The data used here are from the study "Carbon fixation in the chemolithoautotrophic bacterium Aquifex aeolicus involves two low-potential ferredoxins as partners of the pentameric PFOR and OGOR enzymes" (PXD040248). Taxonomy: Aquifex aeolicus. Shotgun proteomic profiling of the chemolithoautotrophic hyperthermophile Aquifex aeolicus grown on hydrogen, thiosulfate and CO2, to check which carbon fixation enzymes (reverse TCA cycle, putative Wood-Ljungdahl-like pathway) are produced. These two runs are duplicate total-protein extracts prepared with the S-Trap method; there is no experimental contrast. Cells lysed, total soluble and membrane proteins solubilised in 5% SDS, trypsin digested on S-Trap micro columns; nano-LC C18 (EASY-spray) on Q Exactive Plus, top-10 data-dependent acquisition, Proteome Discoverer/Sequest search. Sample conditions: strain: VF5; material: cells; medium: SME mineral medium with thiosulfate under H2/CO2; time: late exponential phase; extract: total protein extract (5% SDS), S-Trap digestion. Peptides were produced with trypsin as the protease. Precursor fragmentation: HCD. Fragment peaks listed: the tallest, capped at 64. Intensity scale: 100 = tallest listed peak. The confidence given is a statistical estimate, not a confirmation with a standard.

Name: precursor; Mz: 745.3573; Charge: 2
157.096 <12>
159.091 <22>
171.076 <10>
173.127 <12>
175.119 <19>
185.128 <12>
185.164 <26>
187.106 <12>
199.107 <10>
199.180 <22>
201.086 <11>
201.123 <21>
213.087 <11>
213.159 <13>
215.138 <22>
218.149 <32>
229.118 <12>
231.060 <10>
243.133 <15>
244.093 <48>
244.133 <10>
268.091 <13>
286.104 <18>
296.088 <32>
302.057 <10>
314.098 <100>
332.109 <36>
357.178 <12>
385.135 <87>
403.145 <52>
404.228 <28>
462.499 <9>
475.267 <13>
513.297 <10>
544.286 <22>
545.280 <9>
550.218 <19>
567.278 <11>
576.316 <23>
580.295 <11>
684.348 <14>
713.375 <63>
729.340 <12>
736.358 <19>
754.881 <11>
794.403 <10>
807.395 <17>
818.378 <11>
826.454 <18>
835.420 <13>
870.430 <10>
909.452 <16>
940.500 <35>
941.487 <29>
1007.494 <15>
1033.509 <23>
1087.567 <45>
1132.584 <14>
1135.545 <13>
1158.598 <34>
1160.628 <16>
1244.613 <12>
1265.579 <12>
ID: [+27.9949]-DSTAFNIHTAWAK
Probability: 90%
Elemental formula: C67H96N18O21
Matched intensity: 51%
Bond coverage: 10 of 12
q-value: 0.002
Source protein: Outer membrane protein c (oprC, O66812)
Fragment assignments:
ion	m/z
b3-18	314.098
b4-18	385.135
y6	713.375
b4	403.145
y9	1087.567
b3	332.109
y8	940.500
y10	1158.598
y2	218.149
y3	404.228
y5	576.316
y9^2	544.286
immonium W	159.091
y2-17	201.123
precursor-18^2	736.358
b5	550.218
y7	826.454
y4	475.267
b2	231.060